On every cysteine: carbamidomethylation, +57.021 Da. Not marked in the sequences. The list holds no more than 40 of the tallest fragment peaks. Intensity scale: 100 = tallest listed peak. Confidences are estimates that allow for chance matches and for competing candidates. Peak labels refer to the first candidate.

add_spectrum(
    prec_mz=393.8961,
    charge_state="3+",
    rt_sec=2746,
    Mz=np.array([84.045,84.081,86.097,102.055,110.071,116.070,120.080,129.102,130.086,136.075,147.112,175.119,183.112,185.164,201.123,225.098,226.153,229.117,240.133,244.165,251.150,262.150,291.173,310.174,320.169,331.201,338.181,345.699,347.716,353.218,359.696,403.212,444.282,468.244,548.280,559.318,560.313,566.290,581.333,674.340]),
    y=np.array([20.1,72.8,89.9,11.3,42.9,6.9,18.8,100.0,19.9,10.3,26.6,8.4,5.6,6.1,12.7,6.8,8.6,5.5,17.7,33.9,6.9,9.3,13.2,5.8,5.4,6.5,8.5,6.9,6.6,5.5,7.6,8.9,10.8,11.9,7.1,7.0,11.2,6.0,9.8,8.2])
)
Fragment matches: 147.112 [y1 +K] | 244.165 [y2 +P] | 444.282 [y4 +SL] | 581.333 [y5 +H] | 291.173 [y5²⁺] | 347.716 [y6²⁺ +I] | 129.102 [y1-H2O] | 130.086 [y1-NH3] | 226.153 [y2-H2O] | 240.133 [b2-H2O] | 353.218 [b3-H2O] | 468.244 [b4-H2O] | 359.696 [b6-H2O²⁺] | 403.212 [b7-H2O²⁺] | 102.055 [a1] | 183.112 [internal SL-H2O] | 201.123 [internal SL] | 225.098 [internal HS] | 229.117 [internal ID] | 251.150 [internal IH] | 320.169 [internal IHS-H2O] | 338.181 [internal IHS] | 84.045 [imm(E-H2O)] | 84.081 [imm(K-NH3)] | 86.097 [imm(L/I)] | 110.071 [imm(H)]
Peptide call: EKIDIHSLPK
How sure: very strong, 99%
Close rivals: none
Chemical formula: C53H90N14O16
Bonds covered: 5 of 9
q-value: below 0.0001
From protein: TFAM (MEDL_12468, A0A8S3QLQ9)
Protein's organism: Mytilus edulis
Order not shown by the fragments: E1-D4, S7-L8

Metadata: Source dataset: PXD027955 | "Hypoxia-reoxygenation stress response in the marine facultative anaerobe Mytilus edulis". The biological material was derived from Mytilus edulis. Experimental condition: material: digestive gland mitochondria; extract: phosphoprotein enrichment; treatment: hypoxia-reoxygenation (10 min anoxia, 15 min reoxygenation). Enzymatic digestion was performed using trypsin. MS used: Q Exactive.